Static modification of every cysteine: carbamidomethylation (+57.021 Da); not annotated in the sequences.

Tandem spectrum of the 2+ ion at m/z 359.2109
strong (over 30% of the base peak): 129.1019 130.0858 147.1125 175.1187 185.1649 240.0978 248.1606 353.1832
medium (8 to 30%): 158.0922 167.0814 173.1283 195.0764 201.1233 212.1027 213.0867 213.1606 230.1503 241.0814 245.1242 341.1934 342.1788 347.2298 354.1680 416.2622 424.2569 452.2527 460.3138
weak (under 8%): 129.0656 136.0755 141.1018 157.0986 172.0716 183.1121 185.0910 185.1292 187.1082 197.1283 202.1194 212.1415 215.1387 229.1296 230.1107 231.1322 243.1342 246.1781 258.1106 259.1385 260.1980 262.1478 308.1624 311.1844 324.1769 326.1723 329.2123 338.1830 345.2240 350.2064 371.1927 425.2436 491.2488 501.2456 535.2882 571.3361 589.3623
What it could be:
1. AGELSLK	90%
PTMs: none
Calculated monoisotopic mass: 716.4069 Da
From protein: CTTNBP2 N-terminal-like protein (Cttnbp2nl, Q99LJ0)
Neutral mass: 716.407 Da
Annotation: 129.07 = b2; 129.10 = y1-H2O; 130.09 = y1-NH3; 147.11 = y1; 230.11 = a3; 240.10 = b3-H2O; 258.11 = b3; 260.20 = y2; 329.21 = y3-H2O; 347.23 = y3; 350.21 = p-H2O++; 353.18 = b4-H2O; 371.19 = b4; 460.31 = y4; 571.34 = y5-H2O; 589.36 = y5

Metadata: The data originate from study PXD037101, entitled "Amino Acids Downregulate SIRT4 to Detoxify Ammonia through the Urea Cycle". The sample was prepared from Mus musculus. Sample conditions: material: liver; extract: carbamyl-lysine peptide immunoenrichment. The proteins were cleaved with trypsin. Which instrument and fragmentation? Orbitrap Fusion Lumos and HCD.